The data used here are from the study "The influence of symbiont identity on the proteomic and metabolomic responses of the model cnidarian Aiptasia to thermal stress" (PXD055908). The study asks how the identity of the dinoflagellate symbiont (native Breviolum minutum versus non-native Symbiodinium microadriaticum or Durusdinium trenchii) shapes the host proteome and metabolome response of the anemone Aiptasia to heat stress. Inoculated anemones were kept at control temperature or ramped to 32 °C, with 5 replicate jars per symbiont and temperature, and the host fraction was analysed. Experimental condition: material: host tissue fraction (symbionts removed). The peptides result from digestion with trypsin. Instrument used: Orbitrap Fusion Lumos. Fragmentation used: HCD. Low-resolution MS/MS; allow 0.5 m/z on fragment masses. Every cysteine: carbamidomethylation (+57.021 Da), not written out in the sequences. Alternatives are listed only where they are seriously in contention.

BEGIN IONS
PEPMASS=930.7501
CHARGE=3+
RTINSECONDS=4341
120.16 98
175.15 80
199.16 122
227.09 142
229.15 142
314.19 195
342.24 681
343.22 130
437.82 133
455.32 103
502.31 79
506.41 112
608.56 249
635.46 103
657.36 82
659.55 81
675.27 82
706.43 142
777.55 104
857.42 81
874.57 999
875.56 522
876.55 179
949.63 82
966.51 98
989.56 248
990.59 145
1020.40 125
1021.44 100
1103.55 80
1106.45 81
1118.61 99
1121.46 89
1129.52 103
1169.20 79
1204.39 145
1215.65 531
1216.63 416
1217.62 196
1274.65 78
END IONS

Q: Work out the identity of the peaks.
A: 175.15 is y1 +R, 506.41 is y4 +FLA, 635.46 is y5 +E, 706.43 is y6 +A, 777.55 is y7 +A, 874.57 is y8 +P, 437.82 is y8²⁺, 989.56 is y9 +D, 1118.61 is y10 +E, 1215.65 is y11 +P, 608.56 is y11²⁺, 229.15 is b2 +(+42.01)-AD, 342.24 is b3 +L, 455.32 is b4 +L, 966.51 is b9, 1129.52 is b10 +Y, 857.42 is y8-NH3, 314.19 is a3, 120.16 is immonium F, 875.56 is y8 iso1, 990.59 is y9 iso1

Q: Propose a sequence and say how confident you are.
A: (+42.01)-ADLLGDDSHYSEETPEDPAAEFLAR
Reliability: 0.99
Other contenders: -

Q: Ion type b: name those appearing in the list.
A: b2, b3, b4, b9 and b10.

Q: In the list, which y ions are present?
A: y1, y4, y5, y6, y7, y8, y9, y10 and y11.

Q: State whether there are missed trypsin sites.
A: None were missed.